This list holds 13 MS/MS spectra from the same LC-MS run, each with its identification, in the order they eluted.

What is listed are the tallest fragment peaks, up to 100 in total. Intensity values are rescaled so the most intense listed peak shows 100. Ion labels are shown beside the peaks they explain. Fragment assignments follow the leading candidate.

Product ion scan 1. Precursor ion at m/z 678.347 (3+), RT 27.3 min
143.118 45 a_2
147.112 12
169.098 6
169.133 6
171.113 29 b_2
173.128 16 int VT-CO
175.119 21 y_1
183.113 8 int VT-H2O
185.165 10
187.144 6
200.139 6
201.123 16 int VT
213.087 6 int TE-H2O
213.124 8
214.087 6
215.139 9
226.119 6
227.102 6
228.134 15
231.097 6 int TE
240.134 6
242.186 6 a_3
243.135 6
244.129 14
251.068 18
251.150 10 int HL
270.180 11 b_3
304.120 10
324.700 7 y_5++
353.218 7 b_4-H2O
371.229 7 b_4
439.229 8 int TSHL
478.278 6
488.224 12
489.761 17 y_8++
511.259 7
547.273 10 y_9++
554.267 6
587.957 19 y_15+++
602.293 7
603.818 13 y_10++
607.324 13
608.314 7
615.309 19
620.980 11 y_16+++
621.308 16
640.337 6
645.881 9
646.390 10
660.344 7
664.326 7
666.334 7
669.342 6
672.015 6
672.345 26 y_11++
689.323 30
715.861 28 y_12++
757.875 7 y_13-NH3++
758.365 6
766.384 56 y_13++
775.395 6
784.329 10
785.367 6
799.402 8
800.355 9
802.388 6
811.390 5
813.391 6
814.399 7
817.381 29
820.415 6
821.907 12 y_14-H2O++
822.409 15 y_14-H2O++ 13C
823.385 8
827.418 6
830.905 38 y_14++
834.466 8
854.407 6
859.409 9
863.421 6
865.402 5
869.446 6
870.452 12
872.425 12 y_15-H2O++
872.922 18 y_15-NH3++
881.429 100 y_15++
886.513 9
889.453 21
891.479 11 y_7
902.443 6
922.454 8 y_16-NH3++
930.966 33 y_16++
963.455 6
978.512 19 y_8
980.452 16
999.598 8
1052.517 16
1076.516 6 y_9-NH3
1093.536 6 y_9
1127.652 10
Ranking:
- GLVTETSHLDSNEGIRFR isolated at M+2 [very strong, 99%]
Modified residues: none
Share of listed intensity explained: 53%
Precursor neutral mass: 2032.019 Da (M+2 peak)

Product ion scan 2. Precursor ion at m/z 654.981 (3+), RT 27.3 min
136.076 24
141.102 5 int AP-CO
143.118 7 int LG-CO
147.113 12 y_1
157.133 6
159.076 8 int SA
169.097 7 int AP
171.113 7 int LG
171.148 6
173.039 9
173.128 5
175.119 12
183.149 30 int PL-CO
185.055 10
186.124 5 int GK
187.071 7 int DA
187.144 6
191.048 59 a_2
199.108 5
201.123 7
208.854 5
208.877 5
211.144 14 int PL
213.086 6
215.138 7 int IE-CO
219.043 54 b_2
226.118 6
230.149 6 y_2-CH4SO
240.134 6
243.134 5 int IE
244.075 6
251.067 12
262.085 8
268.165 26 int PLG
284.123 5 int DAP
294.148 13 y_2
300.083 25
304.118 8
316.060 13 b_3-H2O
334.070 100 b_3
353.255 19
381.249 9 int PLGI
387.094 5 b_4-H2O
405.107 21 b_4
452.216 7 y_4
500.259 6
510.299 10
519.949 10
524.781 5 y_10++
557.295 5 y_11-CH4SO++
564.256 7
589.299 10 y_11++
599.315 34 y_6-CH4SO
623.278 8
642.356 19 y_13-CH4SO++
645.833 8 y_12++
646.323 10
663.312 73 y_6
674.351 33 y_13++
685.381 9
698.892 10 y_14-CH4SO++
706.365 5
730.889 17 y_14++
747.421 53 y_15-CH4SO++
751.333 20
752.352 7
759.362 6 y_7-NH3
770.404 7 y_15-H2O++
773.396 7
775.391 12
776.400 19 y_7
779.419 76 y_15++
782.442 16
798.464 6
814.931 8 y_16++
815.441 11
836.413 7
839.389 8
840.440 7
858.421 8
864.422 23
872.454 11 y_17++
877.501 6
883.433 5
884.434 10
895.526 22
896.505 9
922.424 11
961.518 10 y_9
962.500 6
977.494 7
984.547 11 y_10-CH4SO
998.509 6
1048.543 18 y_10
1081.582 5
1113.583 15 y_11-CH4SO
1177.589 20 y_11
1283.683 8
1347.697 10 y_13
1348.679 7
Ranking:
- DCDAPLGIESGKIPNSAM[+15.9949]K isolated at M+1 [strong, 90%]
Precursor neutral mass: 1961.921 Da (M+1 peak)

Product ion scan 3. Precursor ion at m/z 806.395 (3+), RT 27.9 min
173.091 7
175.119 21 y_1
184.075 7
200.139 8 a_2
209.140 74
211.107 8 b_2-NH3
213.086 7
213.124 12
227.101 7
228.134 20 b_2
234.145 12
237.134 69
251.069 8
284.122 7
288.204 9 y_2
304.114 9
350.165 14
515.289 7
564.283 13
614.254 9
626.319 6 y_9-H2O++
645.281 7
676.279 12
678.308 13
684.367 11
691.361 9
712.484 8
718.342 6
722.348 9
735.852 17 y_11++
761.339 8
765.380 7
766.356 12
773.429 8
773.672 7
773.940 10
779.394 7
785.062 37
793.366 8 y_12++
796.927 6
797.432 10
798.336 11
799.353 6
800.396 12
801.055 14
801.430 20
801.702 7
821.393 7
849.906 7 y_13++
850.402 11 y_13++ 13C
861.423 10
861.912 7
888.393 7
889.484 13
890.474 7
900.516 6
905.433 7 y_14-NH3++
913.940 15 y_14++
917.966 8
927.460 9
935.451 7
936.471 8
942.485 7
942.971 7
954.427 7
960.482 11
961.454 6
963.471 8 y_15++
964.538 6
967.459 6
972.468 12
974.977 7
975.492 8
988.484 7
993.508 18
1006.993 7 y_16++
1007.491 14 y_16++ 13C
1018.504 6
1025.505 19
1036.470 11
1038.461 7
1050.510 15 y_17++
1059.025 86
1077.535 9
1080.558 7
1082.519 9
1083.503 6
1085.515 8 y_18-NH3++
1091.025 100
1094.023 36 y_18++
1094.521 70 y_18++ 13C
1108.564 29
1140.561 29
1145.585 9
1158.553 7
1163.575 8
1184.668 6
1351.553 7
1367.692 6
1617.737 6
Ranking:
- VQSSSVQLDSNEEFYRQEIR isolated at M+3 [very strong, 99%]
Modified residues: none
Share of listed intensity explained: 22%
Precursor neutral mass: 2416.163 Da (M+3 peak)

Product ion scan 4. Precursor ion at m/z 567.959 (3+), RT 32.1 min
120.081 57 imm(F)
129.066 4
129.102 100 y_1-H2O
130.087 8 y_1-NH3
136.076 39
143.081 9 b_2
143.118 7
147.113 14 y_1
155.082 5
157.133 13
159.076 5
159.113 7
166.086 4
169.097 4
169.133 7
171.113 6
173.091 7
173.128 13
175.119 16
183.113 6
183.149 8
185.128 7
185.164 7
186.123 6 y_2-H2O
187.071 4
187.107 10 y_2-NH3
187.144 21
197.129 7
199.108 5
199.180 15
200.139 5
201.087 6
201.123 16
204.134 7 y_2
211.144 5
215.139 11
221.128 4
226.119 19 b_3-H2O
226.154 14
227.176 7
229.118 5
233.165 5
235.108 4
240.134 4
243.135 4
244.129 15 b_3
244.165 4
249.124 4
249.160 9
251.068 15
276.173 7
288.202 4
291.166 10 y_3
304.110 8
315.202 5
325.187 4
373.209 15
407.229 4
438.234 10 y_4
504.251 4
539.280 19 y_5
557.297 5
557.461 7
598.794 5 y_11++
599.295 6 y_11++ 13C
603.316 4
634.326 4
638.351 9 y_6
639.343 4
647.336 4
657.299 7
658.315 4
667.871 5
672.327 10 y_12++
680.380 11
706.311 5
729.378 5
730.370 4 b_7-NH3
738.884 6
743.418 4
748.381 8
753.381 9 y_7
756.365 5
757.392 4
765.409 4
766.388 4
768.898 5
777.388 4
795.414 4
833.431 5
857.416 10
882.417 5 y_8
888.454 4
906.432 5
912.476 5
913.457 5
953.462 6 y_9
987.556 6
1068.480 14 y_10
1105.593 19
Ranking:
- AATIFKDAEDVTFSGK isolated at M+2 [very strong, 99%]
Modified residues: none
Share of listed intensity explained: 39%
Precursor neutral mass: 1700.855 Da (M+2 peak)

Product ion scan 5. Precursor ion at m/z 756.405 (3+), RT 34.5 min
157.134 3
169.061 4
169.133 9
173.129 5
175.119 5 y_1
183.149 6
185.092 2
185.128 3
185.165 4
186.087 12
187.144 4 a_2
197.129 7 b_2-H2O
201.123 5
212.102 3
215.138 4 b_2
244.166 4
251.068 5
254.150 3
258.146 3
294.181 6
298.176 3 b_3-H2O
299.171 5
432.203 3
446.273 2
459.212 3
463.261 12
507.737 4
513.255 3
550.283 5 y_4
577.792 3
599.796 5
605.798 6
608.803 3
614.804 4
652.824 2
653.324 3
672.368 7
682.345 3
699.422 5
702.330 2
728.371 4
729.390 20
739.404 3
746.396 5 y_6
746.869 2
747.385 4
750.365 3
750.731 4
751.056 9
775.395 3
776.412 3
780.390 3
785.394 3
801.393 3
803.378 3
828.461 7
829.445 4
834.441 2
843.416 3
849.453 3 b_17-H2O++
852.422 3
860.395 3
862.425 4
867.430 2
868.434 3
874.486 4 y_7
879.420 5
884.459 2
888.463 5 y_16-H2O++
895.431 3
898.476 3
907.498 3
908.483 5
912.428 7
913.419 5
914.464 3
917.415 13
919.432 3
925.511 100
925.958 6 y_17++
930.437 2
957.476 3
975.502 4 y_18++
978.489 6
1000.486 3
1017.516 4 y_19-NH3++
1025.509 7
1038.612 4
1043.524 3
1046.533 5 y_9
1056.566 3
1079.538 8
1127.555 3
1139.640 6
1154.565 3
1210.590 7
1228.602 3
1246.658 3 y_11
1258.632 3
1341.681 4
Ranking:
- LTTVGATVEFTVGDKPVNNFR isolated at M+2 [strong, 90%]
Modified residues: none
Share of listed intensity explained: 12%
Precursor neutral mass: 2266.193 Da (M+2 peak)

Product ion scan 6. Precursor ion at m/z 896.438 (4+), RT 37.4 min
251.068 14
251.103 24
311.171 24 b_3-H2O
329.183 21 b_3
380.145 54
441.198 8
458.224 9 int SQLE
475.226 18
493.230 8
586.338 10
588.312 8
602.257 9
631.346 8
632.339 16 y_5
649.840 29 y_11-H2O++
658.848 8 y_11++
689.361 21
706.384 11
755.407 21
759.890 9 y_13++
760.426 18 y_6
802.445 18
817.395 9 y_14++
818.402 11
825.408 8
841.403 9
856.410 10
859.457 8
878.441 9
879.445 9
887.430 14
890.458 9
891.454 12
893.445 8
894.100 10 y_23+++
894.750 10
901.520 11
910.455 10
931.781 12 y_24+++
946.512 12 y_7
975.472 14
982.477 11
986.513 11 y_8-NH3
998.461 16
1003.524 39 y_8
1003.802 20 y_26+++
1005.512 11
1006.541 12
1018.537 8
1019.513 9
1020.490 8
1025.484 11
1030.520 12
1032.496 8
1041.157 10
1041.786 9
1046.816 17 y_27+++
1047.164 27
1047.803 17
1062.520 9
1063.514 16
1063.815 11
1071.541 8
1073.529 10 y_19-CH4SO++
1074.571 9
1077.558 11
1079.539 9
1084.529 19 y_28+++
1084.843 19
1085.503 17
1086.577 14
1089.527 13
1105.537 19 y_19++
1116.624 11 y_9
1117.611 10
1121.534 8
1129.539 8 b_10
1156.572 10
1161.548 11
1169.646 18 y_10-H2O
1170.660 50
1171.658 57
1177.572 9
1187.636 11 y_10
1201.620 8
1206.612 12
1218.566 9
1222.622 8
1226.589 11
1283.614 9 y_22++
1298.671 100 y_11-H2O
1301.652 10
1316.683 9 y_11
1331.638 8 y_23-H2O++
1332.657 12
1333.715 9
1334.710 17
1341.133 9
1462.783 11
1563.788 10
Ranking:
- ISQLESELNDLQSKDM[Oxidation]VDSDEALGWKNEITR isolated at M+3 [strong, 95%]
Modified residues: oxidation on M16
Share of listed intensity explained: 33%
Precursor neutral mass: 3581.723 Da (M+3 peak)

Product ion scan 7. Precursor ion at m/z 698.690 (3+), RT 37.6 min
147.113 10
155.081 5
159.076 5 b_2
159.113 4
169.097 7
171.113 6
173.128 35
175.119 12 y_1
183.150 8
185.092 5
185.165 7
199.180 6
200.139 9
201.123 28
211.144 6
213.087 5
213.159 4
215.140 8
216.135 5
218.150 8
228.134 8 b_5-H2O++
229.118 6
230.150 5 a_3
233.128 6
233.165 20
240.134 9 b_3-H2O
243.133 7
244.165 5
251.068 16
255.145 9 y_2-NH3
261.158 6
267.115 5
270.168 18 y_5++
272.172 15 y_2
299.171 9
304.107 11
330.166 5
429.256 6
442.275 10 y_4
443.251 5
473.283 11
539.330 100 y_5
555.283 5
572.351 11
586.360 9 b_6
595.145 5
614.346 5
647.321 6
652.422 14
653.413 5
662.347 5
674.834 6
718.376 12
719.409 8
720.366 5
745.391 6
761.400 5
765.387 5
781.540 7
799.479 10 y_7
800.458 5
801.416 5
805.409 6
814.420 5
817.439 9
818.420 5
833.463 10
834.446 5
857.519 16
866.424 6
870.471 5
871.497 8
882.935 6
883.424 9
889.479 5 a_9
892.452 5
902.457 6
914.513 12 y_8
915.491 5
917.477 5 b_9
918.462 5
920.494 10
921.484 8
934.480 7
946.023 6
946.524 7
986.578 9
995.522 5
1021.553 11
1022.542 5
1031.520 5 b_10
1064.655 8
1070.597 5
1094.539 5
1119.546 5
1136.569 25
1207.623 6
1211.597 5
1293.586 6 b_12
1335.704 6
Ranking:
- ASVSKLICDNM[+15.9949]DFIPAVPR isolated at M+2 [strong, 90%]
Precursor neutral mass: 2093.048 Da (M+2 peak)

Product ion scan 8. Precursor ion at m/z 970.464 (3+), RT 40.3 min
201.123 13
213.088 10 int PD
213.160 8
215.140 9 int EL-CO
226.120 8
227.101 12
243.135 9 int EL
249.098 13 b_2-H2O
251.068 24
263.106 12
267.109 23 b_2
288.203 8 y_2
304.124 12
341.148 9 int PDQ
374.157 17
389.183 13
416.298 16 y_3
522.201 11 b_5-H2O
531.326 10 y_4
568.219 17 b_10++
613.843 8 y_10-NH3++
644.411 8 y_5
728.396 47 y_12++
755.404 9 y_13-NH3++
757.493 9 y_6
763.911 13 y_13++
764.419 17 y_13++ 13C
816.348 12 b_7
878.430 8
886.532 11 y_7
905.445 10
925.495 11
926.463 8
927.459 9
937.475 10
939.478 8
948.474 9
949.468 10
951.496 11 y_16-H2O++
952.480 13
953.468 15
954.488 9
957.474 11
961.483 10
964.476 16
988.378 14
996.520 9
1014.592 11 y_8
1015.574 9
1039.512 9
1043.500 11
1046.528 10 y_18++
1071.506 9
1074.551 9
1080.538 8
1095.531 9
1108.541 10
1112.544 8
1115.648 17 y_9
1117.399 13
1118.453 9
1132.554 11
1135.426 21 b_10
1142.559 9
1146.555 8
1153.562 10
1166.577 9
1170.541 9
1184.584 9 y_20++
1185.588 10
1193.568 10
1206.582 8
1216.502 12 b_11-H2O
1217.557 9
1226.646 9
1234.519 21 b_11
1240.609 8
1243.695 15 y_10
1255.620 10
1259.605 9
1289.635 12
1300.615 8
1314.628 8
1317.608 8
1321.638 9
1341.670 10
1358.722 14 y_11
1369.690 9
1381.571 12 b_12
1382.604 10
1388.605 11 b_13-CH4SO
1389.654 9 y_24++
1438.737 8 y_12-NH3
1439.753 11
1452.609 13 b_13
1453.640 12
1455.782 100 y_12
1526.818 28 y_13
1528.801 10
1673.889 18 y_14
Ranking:
- EHGTDYLDGM[Oxidation]VFAPDQTQELLDKIR isolated at M+2 [very strong, 99%]
Modified residues: oxidation on M10
Share of listed intensity explained: 49%
Precursor neutral mass: 2908.370 Da (M+2 peak)

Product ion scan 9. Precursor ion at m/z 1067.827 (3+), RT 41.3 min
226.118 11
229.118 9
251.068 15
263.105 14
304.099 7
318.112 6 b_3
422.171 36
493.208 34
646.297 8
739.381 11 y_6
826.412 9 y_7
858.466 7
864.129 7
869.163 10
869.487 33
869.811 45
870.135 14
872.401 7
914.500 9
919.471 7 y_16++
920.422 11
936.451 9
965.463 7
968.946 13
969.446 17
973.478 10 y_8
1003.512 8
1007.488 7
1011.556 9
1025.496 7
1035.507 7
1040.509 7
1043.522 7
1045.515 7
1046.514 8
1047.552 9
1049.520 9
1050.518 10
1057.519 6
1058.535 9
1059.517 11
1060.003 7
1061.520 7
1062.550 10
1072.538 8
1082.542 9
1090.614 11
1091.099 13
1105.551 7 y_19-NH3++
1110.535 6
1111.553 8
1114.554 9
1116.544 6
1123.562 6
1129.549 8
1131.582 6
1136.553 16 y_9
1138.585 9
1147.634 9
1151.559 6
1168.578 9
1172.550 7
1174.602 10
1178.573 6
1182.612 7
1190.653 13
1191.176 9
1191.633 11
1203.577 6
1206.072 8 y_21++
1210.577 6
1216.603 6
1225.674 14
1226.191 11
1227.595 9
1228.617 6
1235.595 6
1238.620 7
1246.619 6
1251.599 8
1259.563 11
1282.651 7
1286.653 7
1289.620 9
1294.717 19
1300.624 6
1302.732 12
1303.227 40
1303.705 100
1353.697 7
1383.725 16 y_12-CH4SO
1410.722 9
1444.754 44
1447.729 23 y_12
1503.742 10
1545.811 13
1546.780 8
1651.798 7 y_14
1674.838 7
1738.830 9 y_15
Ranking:
- MDATANDAPSPYEVSGFPTIYFSPM[Oxidation]YGKK isolated at M+1 [strong, 85%]
- other [very weak, 15%]
Modified residues: oxidation on M25
Share of listed intensity explained: 11%
Precursor neutral mass: 3200.459 Da (M+1 peak)

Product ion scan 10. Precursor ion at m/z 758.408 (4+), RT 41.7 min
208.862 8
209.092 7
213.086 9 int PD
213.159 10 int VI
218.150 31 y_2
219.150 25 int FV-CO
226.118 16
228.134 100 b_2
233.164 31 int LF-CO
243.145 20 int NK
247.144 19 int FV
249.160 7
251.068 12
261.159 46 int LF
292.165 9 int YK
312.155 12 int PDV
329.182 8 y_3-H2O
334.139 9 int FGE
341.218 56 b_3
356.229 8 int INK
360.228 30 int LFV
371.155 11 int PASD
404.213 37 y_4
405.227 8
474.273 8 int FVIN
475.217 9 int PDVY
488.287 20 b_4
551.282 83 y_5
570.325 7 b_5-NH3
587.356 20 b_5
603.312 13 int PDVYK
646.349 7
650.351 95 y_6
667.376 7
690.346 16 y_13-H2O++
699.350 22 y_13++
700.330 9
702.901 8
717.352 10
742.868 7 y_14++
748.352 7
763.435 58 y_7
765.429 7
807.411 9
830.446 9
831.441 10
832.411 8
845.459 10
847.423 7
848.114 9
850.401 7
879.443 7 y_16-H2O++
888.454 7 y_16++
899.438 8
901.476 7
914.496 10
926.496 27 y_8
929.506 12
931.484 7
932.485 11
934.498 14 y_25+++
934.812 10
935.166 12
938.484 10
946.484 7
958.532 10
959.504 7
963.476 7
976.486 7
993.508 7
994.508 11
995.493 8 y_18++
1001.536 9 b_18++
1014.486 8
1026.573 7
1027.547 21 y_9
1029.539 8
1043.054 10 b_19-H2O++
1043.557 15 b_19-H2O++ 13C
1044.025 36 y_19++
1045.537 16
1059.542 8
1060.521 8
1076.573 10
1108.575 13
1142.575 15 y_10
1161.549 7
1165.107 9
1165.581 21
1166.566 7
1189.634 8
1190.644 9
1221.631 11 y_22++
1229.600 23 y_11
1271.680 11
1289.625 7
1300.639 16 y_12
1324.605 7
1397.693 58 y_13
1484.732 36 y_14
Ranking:
- NILFVINKPDVYKSPASDTYIVFGEAK isolated at M+2 [very strong, 98%]
Modified residues: none
Share of listed intensity explained: 70%
Precursor neutral mass: 3029.603 Da (M+2 peak)

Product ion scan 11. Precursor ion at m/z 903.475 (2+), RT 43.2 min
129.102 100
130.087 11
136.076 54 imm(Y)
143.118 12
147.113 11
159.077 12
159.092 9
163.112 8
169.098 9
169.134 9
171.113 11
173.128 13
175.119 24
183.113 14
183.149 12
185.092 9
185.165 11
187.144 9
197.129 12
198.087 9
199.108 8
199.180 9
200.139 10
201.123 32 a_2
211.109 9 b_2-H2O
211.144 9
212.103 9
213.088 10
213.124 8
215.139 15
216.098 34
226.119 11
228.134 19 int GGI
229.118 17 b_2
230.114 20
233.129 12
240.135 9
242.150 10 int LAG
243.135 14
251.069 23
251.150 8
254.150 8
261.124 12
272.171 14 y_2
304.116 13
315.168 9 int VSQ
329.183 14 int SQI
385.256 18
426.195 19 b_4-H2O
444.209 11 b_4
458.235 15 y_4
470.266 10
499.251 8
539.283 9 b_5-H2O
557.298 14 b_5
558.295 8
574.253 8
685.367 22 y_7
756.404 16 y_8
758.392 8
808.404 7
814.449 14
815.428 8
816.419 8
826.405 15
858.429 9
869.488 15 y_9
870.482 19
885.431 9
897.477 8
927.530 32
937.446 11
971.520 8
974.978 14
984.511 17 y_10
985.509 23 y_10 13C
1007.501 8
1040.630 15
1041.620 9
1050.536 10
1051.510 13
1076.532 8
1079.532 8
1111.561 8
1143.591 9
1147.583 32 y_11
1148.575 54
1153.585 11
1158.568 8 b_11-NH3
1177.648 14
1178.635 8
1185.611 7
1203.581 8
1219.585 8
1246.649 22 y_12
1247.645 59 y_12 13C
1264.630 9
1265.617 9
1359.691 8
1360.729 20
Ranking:
- EVSQIVYDLAGGIGERP isolated at M+3 [very strong, 99%]
Modified residues: none
Share of listed intensity explained: 31%
Precursor neutral mass: 1804.935 Da (M+3 peak)

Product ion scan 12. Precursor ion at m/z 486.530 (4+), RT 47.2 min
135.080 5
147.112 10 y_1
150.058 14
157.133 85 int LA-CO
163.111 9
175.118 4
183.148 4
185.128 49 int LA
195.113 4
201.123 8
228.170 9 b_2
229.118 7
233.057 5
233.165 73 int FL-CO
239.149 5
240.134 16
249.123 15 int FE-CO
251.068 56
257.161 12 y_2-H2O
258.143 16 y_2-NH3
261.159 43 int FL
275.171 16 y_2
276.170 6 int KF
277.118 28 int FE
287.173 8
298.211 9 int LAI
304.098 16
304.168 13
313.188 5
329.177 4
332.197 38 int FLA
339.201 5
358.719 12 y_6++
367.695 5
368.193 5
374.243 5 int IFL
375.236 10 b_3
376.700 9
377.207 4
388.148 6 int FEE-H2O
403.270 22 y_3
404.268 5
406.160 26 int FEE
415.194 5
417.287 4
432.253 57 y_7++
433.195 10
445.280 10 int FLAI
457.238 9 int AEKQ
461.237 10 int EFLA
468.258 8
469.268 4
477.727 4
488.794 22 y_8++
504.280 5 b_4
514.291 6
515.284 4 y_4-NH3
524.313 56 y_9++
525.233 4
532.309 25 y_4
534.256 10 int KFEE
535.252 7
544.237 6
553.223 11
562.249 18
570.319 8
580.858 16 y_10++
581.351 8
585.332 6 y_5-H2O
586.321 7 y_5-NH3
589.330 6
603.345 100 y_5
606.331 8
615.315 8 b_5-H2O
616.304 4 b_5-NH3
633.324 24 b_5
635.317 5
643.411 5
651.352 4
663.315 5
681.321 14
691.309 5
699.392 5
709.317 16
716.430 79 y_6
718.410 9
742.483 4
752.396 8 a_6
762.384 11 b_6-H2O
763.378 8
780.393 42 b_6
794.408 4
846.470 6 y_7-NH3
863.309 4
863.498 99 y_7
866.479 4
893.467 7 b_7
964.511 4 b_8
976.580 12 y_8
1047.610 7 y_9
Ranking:
- VKFEEFLAIFLAEKQK isolated at M+3 [very strong, 99%]
Modified residues: none
Share of listed intensity explained: 73%
Precursor neutral mass: 1942.091 Da (M+3 peak)

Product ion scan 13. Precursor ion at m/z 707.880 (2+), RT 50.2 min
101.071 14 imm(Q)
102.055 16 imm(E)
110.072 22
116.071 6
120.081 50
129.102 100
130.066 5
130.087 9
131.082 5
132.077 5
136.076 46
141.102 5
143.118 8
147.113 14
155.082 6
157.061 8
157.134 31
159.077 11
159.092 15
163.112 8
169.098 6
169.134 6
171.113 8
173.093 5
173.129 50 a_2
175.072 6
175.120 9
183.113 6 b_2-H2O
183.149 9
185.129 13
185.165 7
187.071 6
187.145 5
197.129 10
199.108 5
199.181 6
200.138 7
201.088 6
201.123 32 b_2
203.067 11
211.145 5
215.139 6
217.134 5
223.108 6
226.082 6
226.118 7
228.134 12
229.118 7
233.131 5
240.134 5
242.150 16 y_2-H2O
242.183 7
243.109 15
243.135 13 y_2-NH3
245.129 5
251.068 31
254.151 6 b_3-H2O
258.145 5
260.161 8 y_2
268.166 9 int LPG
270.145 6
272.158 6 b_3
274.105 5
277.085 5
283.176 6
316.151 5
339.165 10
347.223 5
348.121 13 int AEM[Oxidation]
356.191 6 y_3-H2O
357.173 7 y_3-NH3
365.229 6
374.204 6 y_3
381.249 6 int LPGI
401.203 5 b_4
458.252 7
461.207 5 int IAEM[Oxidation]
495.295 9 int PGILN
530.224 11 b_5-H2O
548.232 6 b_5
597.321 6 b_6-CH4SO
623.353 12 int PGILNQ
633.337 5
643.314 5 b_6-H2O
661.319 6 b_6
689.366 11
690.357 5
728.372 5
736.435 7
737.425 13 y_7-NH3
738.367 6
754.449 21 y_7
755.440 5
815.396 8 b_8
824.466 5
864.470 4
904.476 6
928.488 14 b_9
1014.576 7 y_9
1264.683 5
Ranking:
- SIAEM[Oxidation]LPGILNQL [very strong, 99%]
Modified residues: oxidation on M5
Share of listed intensity explained: 32%
Precursor neutral mass: 1413.745 Da

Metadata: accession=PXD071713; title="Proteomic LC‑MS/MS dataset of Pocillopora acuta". The material is from Pocillopora acuta. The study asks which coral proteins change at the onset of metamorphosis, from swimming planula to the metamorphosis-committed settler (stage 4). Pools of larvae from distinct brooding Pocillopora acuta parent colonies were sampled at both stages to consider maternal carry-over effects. Pools of 10 larvae extracted with TFA and neutralised with Tris, reduced (TCEP), alkylated (chloroacetamide), trypsin-digested and C18-desalted. NanoLC on CSH C18 with a 45 min gradient, Q Exactive HF, positive ESI, Top20 DDA. The protein sample was treated with trypsin for digestion. These are HCD spectra acquired on Q Exactive HF.